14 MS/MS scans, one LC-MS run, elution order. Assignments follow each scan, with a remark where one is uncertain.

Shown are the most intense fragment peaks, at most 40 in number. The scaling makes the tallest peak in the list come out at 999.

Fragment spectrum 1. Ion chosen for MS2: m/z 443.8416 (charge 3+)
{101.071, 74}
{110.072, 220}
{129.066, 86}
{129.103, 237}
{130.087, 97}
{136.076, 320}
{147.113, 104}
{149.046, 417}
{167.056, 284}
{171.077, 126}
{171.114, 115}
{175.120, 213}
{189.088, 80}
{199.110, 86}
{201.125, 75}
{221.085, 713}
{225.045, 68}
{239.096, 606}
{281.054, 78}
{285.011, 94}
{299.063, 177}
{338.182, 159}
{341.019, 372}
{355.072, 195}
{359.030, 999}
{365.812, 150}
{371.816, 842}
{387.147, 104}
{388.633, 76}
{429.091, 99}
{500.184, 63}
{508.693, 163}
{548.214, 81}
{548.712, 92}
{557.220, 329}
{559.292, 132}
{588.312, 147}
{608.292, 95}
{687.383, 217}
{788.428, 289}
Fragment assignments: 175.120 = y1 +R, 338.182 = y2 +Y, 387.147 = y6++, 508.693 = y8++ +NE, 371.816 = y9+++ +P, 557.220 = b5, 500.184 = y8-NH3++, 548.214 = y9-H2O++, 548.712 = y9-NH3++, 189.088 = a2, 136.076 = imm. Y
Best match: TDPNEPANDYR + a calcium ion in place of two protons (+37.947 Da) (site open) (low)

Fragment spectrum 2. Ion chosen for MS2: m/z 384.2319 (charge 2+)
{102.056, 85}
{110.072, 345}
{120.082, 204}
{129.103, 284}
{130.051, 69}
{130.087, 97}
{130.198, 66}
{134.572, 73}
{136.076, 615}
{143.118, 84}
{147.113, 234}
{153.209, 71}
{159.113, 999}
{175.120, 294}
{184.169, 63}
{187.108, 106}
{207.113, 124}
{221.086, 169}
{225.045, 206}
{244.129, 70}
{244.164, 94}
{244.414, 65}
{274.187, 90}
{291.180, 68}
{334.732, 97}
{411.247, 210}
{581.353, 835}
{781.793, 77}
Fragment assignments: 175.120 = y1 +R, 274.187 = y2 +V, 411.247 = y3 +H, 581.353 = y5 +GI, 291.180 = y5++, 187.108 = b2 +SV, 244.129 = b3 +G, 159.113 = a2, 110.072 = imm. H
Best match: SVGIHVR (very high)
Share of listed intensity explained: 52%; Species: Saccharomyces cerevisiae; Residues whose order the peaks leave open: S1-V2

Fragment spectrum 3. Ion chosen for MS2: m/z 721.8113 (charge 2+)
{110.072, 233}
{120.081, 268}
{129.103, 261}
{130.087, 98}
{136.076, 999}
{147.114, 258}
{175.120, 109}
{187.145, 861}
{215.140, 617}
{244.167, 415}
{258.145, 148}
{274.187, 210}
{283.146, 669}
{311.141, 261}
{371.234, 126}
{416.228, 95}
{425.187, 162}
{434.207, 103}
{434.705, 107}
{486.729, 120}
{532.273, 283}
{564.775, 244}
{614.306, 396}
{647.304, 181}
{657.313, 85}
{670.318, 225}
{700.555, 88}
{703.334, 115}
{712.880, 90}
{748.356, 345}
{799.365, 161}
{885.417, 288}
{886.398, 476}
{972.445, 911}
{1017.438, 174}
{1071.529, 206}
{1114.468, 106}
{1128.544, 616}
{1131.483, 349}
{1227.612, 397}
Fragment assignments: 147.114 = y1 +K, 670.318 = y5, 799.365 = y6 +E, 886.398 = y7 +S, 1017.438 = y8 +M, 1131.483 = y9 +N, 311.141 = b2 +YF, 425.187 = b3 +N, 129.103 = y1-H2O, 130.087 = y1-NH3, 258.145 = y2-NH3, 283.146 = a2, 110.072 = imm. H, 120.081 = imm. F, 136.076 = imm. Y
Best match: YFNMSEHEEQK isolated at M+1 (very high)
Share of listed intensity explained: 40%; Species: Saccharomyces cerevisiae; Residues whose order the peaks leave open: Y1-F2, H7-Q10

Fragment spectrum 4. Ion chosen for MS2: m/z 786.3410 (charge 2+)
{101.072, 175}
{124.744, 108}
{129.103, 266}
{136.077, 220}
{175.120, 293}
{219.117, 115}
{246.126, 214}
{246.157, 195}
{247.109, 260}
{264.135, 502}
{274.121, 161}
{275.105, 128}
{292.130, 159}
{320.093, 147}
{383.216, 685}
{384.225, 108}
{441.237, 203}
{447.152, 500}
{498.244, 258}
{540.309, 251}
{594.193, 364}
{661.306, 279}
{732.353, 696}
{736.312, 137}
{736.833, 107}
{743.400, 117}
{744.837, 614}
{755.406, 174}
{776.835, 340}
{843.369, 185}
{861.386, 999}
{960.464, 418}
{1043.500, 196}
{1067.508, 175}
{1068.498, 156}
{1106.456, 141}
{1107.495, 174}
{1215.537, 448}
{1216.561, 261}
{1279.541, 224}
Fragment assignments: 175.120 = y1 +R, 246.157 = y2 +A, 383.216 = y3 +H, 498.244 = y4 +D, 661.306 = y5 +Y, 732.353 = y6 +A, 861.386 = y7 +E, 960.464 = y8 +V, 1107.495 = y9 +M(ox), 1279.541 = y11 +GD, 292.130 = b2 +QY, 843.369 = y7-H2O, 1043.500 = y9-CH4SO, 1215.537 = y11-CH4SO, 274.121 = b2-H2O, 275.105 = b2-NH3, 447.152 = b4-NH3, 594.193 = b5-NH3, 101.072 = a1, 264.135 = a2, 776.835 = precursor-H2O++, 320.093 = int(GDM(ox)), 136.077 = imm. Y
Best match: QYGDM(ox)VEAYDHAR isolated at M+1 (very high)
Share of listed intensity explained: 69%; Species: Saccharomyces cerevisiae; Residues whose order the peaks leave open: Q1-Y2, G3-D4

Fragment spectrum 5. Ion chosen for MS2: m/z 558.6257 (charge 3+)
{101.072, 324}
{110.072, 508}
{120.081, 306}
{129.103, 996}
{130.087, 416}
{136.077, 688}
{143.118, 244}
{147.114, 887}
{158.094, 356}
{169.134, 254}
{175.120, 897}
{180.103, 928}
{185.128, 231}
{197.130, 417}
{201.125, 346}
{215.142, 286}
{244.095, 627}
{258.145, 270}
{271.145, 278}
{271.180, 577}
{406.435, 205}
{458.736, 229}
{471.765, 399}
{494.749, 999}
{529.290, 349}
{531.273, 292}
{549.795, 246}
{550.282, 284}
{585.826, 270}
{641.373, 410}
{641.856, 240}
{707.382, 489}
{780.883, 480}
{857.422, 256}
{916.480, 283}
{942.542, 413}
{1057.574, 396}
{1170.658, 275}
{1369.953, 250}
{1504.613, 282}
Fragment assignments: 147.114 = y1 +K, 942.542 = y8, 1057.574 = y9 +N(deam), 529.290 = y9++, 1170.658 = y10 +I, 585.826 = y10++, 707.382 = y12++ +DQ, 780.883 = y13++ +M(ox), 129.103 = y1-H2O, 130.087 = y1-NH3, 258.145 = y2-H2O, 197.130 = b2-CH4SO, 101.072 = imm. Q
Best match: LM(ox)DQIN(deam)SRPNVLEK (high)
Share of listed intensity explained: 35%; Species: Saccharomyces cerevisiae; Residues whose order the peaks leave open: D3-Q4, S7-E13

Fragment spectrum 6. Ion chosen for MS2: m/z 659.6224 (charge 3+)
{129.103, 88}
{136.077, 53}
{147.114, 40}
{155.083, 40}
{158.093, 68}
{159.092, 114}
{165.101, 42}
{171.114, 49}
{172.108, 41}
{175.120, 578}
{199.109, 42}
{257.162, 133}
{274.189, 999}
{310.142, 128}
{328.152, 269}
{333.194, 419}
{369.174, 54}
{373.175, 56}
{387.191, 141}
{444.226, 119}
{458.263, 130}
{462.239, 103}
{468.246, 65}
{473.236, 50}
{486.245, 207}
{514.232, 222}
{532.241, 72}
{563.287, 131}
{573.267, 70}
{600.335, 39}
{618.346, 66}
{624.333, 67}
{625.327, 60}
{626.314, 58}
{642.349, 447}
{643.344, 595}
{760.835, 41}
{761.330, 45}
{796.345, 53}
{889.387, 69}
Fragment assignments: 175.120 = y1 +R, 760.835 = y13++, 796.345 = y14++ +A, 889.387 = y15++ +W, 158.093 = y1-NH3, 761.330 = y6-NH3, 172.108 = a2, 136.077 = imm. Y, 159.092 = imm. W
Best match: QAWAYYSSGANDEVTHR with a sodium ion in place of a proton (+21.982 Da); the site is not settled (low)

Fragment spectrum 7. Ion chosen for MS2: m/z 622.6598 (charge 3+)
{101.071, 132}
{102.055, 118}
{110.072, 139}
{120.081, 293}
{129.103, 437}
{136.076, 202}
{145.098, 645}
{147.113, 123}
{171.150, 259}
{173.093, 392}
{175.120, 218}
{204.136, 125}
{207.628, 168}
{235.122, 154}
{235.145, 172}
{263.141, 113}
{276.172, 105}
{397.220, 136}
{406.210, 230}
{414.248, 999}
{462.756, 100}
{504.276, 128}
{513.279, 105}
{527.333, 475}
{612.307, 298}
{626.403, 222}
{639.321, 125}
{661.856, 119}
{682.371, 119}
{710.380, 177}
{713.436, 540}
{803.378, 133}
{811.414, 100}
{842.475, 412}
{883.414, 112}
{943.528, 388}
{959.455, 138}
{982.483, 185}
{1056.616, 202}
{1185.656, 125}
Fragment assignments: nothing assigned
Best match: unassigned

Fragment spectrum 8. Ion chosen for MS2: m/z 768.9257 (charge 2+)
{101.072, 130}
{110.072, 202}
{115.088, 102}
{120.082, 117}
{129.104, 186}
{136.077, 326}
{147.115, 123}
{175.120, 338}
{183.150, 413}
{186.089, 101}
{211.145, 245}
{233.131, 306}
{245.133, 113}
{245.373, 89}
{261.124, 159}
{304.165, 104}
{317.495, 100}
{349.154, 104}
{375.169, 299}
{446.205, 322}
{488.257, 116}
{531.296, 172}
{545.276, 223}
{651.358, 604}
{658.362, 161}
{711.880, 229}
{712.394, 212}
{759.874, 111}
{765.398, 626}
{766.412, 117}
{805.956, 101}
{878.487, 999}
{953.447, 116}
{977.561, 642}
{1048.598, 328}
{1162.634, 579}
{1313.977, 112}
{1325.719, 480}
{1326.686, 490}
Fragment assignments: 175.120 = y1 +R, 304.165 = y2 +E, 651.358 = y5 +PHI, 765.398 = y6 +N, 878.487 = y7 +I, 977.561 = y8 +V, 1048.598 = y9 +A, 1162.634 = y10 +N, 1325.719 = y11 +Y, 711.880 = y12++ +P, 211.145 = b2 +LP, 488.257 = b4 +YN, 658.362 = b6 +AV, 183.150 = a2, 186.089 = int(NA), 233.131 = int(PY-CO), 261.124 = int(PY), 349.154 = int(YNA), 375.169 = int(PYN), 446.205 = int(PYNA), 545.276 = int(PYNAV), 110.072 = imm. H, 136.077 = imm. Y
Best match: LPYNAVINPHIER isolated at M+1 (very high)
Share of listed intensity explained: 77%; Species: Saccharomyces cerevisiae; Residues whose order the peaks leave open: P9-I11

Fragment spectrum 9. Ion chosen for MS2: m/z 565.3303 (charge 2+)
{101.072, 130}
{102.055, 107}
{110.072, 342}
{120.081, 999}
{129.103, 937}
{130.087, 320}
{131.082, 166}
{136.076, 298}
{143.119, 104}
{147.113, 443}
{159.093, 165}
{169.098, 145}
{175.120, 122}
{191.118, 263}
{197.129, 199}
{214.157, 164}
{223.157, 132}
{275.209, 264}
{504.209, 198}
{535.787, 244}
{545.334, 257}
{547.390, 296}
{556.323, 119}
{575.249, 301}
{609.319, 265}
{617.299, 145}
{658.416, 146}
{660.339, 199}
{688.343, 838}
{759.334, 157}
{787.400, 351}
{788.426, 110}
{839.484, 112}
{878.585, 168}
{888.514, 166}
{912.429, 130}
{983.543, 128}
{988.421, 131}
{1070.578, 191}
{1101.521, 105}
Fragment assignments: 147.113 = y1 +K, 545.334 = y5, 658.416 = y6 +I, 888.514 = y8 +TE, 983.543 = b9, 129.103 = y1-H2O, 130.087 = y1-NH3, 101.072 = a1, 214.157 = a2, 556.323 = precursor-H2O++, 102.055 = imm. E
Best match: QLTEIN(deam)GLLK (moderate)

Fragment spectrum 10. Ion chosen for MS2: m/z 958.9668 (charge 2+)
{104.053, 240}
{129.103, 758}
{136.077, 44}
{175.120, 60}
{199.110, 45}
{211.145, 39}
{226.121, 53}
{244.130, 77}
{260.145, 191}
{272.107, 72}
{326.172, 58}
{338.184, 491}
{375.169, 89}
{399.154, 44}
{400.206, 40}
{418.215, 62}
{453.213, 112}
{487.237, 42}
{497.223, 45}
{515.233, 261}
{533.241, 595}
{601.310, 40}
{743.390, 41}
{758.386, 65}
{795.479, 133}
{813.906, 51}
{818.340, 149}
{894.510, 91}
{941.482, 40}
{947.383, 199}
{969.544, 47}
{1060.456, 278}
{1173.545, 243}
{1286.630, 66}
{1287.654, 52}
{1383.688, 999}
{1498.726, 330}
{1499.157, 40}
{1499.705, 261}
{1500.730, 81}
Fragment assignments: 175.120 = y1 +R, 338.184 = y2 +Y, 453.213 = y3 +D, 818.340 = y6 +SYD, 947.383 = y7 +E, 1060.456 = y8 +I, 1173.545 = y9 +I, 1286.630 = y10 +I, 1383.688 = y11 +P, 1498.726 = y12 +D, 813.906 = y13++ +K, 418.215 = b4, 533.241 = b5 +D, 743.390 = b7 +PI, 969.544 = b9 +II, 272.107 = b3-H2O, 400.206 = b4-H2O, 515.233 = b5-H2O, 211.145 = int(PI), 244.130 = int(KD), 260.145 = int(MK), 326.172 = int(DPI), 375.169 = int(MKD), 104.053 = imm. M, 136.077 = imm. Y
Best match: GTMKDPIIIESYDDYR isolated at M+1 (very high)
Share of listed intensity explained: 73%; Species: Saccharomyces cerevisiae; Residues whose order the peaks leave open: G1-M3, S11-D13

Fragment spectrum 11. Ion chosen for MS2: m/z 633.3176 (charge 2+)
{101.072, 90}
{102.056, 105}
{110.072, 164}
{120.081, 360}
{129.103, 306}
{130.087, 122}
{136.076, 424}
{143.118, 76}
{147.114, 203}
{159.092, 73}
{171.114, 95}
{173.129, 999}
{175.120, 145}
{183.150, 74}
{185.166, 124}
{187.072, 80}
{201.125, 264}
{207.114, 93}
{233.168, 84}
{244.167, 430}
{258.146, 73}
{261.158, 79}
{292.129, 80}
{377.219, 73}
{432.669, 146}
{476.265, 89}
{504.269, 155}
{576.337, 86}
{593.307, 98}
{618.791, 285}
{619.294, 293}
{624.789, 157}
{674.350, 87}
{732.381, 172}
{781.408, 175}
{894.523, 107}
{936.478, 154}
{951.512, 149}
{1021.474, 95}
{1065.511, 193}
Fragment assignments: 147.114 = y1 +K, 504.269 = y4 +DLE, 619.294 = y5 +N(deam), 732.381 = y6 +L, 936.478 = y8 +GF, 1065.511 = y9 +E, 201.125 = b2 +SI, 129.103 = y1-H2O, 130.087 = y1-NH3, 258.146 = y2-H2O, 173.129 = a2, 187.072 = int(EG), 102.056 = imm. E, 120.081 = imm. F
Best match: SIEGFLN(deam)DLEK (very high)
Share of listed intensity explained: 49%; Species: Saccharomyces cerevisiae; Residues whose order the peaks leave open: S1-I2, G4-F5, D8-E10

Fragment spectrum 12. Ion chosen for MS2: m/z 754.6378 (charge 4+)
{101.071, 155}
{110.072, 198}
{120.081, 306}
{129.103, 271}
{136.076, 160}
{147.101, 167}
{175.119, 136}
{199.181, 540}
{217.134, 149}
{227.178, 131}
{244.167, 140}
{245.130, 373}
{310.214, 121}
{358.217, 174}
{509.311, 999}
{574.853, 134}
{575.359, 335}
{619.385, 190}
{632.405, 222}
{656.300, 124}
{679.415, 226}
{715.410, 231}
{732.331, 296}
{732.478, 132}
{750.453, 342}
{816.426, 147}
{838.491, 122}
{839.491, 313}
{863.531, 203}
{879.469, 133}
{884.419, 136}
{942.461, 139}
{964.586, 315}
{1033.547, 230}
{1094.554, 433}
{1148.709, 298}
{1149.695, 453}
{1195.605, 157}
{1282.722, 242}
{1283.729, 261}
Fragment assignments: 656.300 = y5, 884.419 = y7 +DL, 1094.554 = y9 +PL, 942.461 = y16++, 619.385 = b5, 732.478 = b6 +L, 1033.547 = b9 +N(deam)GE, 129.103 = y1-H2O, 358.217 = b6-NH3++, 310.214 = int(VPL), 110.072 = imm. H, 120.081 = imm. F, 136.076 = imm. Y
Best match: KYLTLLN(deam)GEVGSFFHDVPLDLNEHEK (moderate)

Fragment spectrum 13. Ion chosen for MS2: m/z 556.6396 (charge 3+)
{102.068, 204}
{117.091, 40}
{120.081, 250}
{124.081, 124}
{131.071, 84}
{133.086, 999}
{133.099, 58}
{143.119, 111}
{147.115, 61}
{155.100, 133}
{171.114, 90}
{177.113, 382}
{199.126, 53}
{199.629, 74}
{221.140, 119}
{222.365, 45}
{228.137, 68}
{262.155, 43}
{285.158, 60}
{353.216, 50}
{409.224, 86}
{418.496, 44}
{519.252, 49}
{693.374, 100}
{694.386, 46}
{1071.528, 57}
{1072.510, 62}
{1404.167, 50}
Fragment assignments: 262.155 = y2 +SR, 409.224 = y3 +F, 693.374 = y6 +GNI, 1071.528 = y10, 171.114 = b2 +GI, 285.158 = b3 +N, 143.119 = a2, 120.081 = imm. F
Best match: GINLVVSGSFGNIFSR isolated at M+1 (high)
Share of listed intensity explained: 23%; Species: Saccharomyces cerevisiae; Residues whose order the peaks leave open: G1-I2, L4-V6, S7-F10, G11-I13, S15-R16

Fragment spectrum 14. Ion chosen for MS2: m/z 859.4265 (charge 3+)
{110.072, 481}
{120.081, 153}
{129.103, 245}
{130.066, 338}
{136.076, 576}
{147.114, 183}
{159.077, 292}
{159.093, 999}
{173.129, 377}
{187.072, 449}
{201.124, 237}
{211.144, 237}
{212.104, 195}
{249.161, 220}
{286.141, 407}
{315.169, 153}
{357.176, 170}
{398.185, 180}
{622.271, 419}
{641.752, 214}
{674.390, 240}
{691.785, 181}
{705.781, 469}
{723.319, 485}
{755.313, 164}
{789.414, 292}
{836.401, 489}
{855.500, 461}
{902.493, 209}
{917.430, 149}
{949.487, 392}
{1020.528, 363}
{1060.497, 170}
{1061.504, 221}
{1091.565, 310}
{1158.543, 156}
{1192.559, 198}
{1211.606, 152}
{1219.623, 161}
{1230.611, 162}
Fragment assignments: 1061.504 = y9, 1192.559 = y10 +M, 836.401 = b17-NH3++, 917.430 = b18-H2O++, 120.081 = imm. F, 136.076 = imm. Y
Best match: KTGEIAAGDEANILMSSYAMVFTR isolated at M+1 (low); or KTGEIAAGDEAN(deam)ILMSSYAMVFTR (very low)

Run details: Species sampled: Saccharomyces cerevisiae. The sample was digested using trypsin. Fragmented using HCD.